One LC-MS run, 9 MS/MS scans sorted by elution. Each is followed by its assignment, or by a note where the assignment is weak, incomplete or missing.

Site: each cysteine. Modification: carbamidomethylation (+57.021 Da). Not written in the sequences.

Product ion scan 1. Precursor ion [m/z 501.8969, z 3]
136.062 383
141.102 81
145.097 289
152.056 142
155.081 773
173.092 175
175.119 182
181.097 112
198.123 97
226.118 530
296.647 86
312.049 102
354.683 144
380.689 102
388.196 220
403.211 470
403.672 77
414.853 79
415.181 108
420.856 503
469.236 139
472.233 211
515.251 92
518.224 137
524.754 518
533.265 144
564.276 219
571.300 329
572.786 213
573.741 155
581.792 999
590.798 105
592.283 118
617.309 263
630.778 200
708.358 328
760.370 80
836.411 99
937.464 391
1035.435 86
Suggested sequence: ATAPQTQHVS[Phospho]PMR
Chance of being right: 99%
Also possible: none found
Modifications: phosphorylation on S10; Formula: C59H99N20O22PS
Fragment matches: 175.119 is y1 +R; 403.211 is y3 +PM; 403.672 is y6²⁺ +HVS[Phospho]; 1035.435 is y8 +TQ; 518.224 is y8²⁺; 630.778 is y10²⁺ +PQ; 420.856 is y10³⁺; 173.092 is b2 +AT; 469.236 is b5 +APQ; 472.233 is y4-H3PO4; 571.300 is y5-H3PO4; 708.358 is y6-H3PO4; 354.683 is y6-H3PO4²⁺; 836.411 is y7-H3PO4; 937.464 is y8-H3PO4; 533.265 is y9-H3PO4²⁺; 573.741 is y9-NH3²⁺; 581.792 is y10-H3PO4²⁺; 617.309 is y11-H3PO4²⁺; 155.081 is b2-H2O; 226.118 is b3-H2O; 145.097 is a2; 592.283 is int(PQTQH)

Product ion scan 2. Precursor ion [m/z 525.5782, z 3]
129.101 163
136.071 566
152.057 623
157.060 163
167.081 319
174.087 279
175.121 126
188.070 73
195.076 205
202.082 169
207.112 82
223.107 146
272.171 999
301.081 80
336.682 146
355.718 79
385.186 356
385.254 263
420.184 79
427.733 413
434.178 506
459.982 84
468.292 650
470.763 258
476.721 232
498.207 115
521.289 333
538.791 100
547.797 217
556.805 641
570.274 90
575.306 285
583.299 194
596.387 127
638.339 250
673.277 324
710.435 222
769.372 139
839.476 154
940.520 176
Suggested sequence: NSYATTENKT[Phospho]LPR
Chance of being right: 99%
Also possible: none found
Modifications: phosphorylation on T10; Formula: C63H104N19O26P
Fragment matches: 175.121 is y1 +R; 272.171 is y2 +P; 385.254 is y3 +L; 570.274 is y9²⁺; 202.082 is b2 +NS; 468.292 is y4-H3PO4; 596.387 is y5-H3PO4; 710.435 is y6-H3PO4; 355.718 is y6-H3PO4²⁺; 839.476 is y7-H3PO4; 940.520 is y8-H3PO4; 470.763 is y8-H3PO4²⁺; 521.289 is y9-H3PO4²⁺; 556.805 is y10-H3PO4²⁺; 638.339 is y11-H3PO4²⁺; 174.087 is a2

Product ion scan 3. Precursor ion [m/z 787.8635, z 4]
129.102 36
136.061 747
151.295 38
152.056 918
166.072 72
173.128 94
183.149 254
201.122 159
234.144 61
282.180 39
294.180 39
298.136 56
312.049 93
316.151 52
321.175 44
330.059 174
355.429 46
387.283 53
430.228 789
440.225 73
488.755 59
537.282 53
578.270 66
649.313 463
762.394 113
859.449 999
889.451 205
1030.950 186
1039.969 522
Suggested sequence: LSDVDANTAIKHEEQS[Phospho]NEDIPIAEQSSK
Chance of being right: 60%
Also possible: LSDVDANT[Phospho]AIKHEEQSNEDIPIAEQSSK 30%
The doubt is over which residue is modified.
Fragment matches (top candidate): 234.144 is y2 +SK; 321.175 is y3 +S; 578.270 is y5 +EQ; 649.313 is y6 +A; 762.394 is y7 +I; 859.449 is y8 +P; 430.228 is y8²⁺; 201.122 is b2 +LS; 316.151 is b3 +D; 129.102 is y1-H2O; 298.136 is b3-H2O; 1039.969 is b19-H3PO4²⁺; 173.128 is a2; 282.180 is int(PIA)

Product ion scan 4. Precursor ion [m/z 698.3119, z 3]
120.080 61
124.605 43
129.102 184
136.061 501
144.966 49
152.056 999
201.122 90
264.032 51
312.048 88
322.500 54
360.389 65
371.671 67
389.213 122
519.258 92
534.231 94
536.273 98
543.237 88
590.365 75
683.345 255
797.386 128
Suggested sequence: KKDAS[Phospho]DDLDDLNFFNQK
Chance of being right: 90%
Also possible: none found
Modifications: phosphorylation on S5; Formula: C87H134N23O35P
Fragment matches: 389.213 is y3 +NQK; 536.273 is y4 +F; 683.345 is y5 +F; 797.386 is y6 +N; 129.102 is b2²⁺ +KK; 519.258 is y4-NH3; 371.671 is b7-H3PO4²⁺; 543.237 is b10-H3PO4²⁺; 120.080 is imm F

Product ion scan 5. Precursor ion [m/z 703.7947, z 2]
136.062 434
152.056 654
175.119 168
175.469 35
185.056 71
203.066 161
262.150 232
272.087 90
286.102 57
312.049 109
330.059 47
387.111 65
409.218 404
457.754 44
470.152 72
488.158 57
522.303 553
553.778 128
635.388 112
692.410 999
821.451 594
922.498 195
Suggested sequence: SDS[Phospho]DTEGLLFSR
Chance of being right: 98%
Also possible: none found
Modifications: phosphorylation on S3; Formula: C55H88N15O26P
Fragment matches: 175.119 is y1 +R; 262.150 is y2 +S; 409.218 is y3 +F; 522.303 is y4 +L; 635.388 is y5 +L; 692.410 is y6 +G; 821.451 is y7 +E; 922.498 is y8 +T; 203.066 is b2 +SD; 553.778 is y10-H3PO4²⁺; 185.056 is b2-H2O; 272.087 is b3-H3PO4; 387.111 is b4-H3PO4; 488.158 is b5-H3PO4

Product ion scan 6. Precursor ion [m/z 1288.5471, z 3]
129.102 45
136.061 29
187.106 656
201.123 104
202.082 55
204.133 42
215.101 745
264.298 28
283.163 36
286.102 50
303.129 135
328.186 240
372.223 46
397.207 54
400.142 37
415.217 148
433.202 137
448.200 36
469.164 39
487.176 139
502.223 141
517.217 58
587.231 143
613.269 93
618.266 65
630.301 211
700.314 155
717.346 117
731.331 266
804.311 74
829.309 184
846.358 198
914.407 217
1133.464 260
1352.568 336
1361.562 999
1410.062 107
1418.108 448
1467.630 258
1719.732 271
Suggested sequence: DVISNTSDVIGTCEAADVAQKVDEDSAEDTQS[Phospho]NDGK
Chance of being right: 85%
Also possible: DVISNTSDVIGTCEAADVAQKVDEDSAEDT[Phospho]QSNDGK 5%
The doubt is over which residue is modified.
Modifications: phosphorylation on S32; Formula: C150H244N43O72PS
Fragment matches (top candidate): 204.133 is y2 +GK; 433.202 is y4 +ND; 829.309 is y7 +TQS[Phospho]; 215.101 is b2 +DV; 328.186 is b3 +I; 415.217 is b4 +S; 630.301 is b6 +NT; 717.346 is b7 +S; 129.102 is y1-H2O; 502.223 is y5-H3PO4; 731.331 is y7-H3PO4; 846.358 is y8-H3PO4; 1133.464 is y11-H3PO4; 1719.732 is y16-H3PO4; 1361.562 is y26-H3PO4²⁺; 1418.108 is y27-H3PO4²⁺; 1467.630 is y28-H3PO4²⁺; 397.207 is b4-H2O; 700.314 is b7-NH3; 914.407 is b9-NH3; 187.106 is a2; 201.123 is int(IS); 202.082 is int(SN); 303.129 is int(SNT)

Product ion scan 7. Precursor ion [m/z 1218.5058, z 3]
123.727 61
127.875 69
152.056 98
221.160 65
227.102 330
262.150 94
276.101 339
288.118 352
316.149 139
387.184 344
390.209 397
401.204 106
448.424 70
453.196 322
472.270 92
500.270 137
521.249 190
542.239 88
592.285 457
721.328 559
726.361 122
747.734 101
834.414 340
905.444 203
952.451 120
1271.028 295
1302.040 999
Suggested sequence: VTDALPEPEPPGAM[Oxidation]AAS[Phospho]EDEEEEEEALEAMQSR
Chance of being right: 90%
Also possible: none found
Modifications: oxidation on M14 and phosphorylation on S17; Formula: C146H230N37O66PS2
Fragment matches: 262.150 is y2 +SR; 390.209 is y3 +Q; 521.249 is y4 +M; 592.285 is y5 +A; 721.328 is y6 +E; 834.414 is y7 +L; 905.444 is y8 +A; 316.149 is b3 +VTD; 387.184 is b4 +A; 500.270 is b5 +L; 726.361 is b7 +PE; 952.451 is b9 +PE; 227.102 is int(PE); 276.101 is int(GAM[Oxidation]); 288.118 is int(TDA); 401.204 is int(TDAL); 453.196 is int(PEPE)

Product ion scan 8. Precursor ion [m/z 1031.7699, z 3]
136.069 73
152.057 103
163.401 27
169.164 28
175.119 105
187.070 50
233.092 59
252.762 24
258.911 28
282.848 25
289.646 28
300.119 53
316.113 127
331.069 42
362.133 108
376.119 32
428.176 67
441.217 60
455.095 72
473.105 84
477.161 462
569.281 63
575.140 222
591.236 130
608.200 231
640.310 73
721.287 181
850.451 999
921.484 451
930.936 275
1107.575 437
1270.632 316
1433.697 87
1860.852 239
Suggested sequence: S[Phospho]YEDMIGEEVPSDQYYWAPLAQHER
Chance of being right: 99%
Also possible: none found
Modifications: phosphorylation on S1; Formula: C134H190N33O48PS
Fragment matches: 175.119 is y1 +R; 441.217 is y3 +HE; 569.281 is y4 +Q; 640.310 is y5 +A; 850.451 is y7 +PL; 921.484 is y8 +A; 1107.575 is y9 +W; 1270.632 is y10 +Y; 1433.697 is y11 +Y; 1860.852 is y15; 930.936 is y15²⁺; 331.069 is b2 +S[Phospho]Y; 575.140 is b4 +ED; 233.092 is b2-H3PO4; 362.133 is b3-H3PO4; 477.161 is b4-H3PO4; 608.200 is b5-H3PO4; 721.287 is b6-H3PO4; 187.070 is int(GE); 300.119 is int(PSD); 316.113 is int(GEE); 376.119 is int(EDM); 428.176 is int(PSDQ); 591.236 is int(PSDQY)

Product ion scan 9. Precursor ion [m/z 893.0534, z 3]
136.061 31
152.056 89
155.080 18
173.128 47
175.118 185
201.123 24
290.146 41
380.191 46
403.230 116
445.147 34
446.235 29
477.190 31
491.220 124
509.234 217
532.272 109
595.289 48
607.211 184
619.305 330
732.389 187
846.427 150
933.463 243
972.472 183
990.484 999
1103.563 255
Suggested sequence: [Gln->pyro-Glu]-QKS[Phospho]AEPS[Phospho]PTVMSTSLGSNLSELDR
Chance of being right: 50%
Also possible: [Gln->pyro-Glu]-QKS[Phospho]AEPSPTVMS[Phospho]TSLGSNLSELDR 20%; [Gln->pyro-Glu]-QKS[Phospho]AEPSPTVMSTS[Phospho]LGSNLSELDR 10%; [Gln->pyro-Glu]-QKS[Phospho]AEPSPT[Phospho]VMSTSLGSNLSELDR 10%
The doubt is over which residue is modified.
Fragment matches (top candidate): 175.118 is y1 +R; 290.146 is y2 +D; 403.230 is y3 +L; 532.272 is y4 +E; 619.305 is y5 +S; 732.389 is y6 +L; 846.427 is y7 +N; 933.463 is y8 +S; 990.484 is y9 +G; 1103.563 is y10 +L; 607.211 is b5; 972.472 is y9-H2O; 155.080 is b3-H3PO4²⁺; 380.191 is b4-H3PO4; 509.234 is b5-H3PO4; 173.128 is int(TV-CO); 201.123 is int(TV)

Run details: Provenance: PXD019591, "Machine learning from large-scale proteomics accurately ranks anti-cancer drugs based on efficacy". Source species: Homo sapiens. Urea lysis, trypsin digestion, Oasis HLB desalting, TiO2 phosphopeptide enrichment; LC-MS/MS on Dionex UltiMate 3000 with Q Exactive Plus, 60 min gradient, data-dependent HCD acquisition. Recorded for this sample: material: cancer cell line. Peptides were produced with trypsin as the protease. Which instrument? Q Exactive Plus.